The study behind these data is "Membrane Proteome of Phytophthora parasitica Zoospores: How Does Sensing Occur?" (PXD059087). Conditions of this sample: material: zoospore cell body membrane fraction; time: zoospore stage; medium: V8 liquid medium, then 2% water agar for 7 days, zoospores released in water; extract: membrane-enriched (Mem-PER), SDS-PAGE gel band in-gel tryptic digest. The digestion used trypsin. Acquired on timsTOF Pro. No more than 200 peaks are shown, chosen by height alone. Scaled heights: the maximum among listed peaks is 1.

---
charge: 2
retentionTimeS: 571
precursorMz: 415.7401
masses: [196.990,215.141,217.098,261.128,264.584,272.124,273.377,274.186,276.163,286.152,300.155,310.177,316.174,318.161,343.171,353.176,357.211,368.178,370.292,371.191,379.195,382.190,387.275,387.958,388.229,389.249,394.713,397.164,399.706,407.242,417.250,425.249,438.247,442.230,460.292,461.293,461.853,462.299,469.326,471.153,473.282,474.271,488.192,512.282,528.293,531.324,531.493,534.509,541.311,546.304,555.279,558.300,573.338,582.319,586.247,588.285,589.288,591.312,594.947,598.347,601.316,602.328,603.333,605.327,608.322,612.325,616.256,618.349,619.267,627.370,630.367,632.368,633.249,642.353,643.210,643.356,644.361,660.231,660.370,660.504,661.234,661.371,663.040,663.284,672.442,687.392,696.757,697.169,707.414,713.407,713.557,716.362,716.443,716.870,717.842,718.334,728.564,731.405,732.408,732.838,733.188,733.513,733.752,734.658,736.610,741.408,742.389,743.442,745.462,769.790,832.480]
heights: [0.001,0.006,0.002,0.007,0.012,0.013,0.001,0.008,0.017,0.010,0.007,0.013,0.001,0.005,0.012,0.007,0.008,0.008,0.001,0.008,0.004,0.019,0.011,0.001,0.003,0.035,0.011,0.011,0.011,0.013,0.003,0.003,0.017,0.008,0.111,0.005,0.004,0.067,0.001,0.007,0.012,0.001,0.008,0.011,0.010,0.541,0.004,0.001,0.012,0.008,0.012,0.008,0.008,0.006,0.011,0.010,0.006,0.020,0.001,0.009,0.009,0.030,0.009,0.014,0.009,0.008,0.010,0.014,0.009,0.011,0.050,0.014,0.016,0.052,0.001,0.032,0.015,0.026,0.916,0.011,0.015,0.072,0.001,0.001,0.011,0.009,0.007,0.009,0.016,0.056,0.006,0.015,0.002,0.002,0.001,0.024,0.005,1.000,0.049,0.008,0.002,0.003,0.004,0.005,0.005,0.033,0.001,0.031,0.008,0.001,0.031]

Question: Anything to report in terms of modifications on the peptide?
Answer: No, none to report.

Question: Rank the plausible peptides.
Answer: VAEAALTR [confident, 99%]

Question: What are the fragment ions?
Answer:
276.163 y2
389.249 y3
460.292 y4
531.324 y5
660.370 y6
731.405 y7
300.155 b3
371.191 b4
442.230 b5
642.353 y6-H2O
713.407 y7-H2O
353.176 b4-H2O
215.141 internal-LT
272.124 internal-AEA
357.211 internal-AALT
461.293 y4 13C
643.356 y6-H2O 13C
644.361 y6-H2O 13C2
661.371 y6 13C
732.408 y7 13C

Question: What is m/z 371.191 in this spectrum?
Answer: Assignment for m/z 371.191: b4, i.e. the first 4 residues (VAEA), charge 1+.

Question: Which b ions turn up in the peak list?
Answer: b3, b4 and b5.

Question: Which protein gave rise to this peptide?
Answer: 1,3-beta-glucan synthase (L914_12187, W2N2I9), residues 1985 to 1992; the same sequence is also encoded elsewhere (other genes: 2).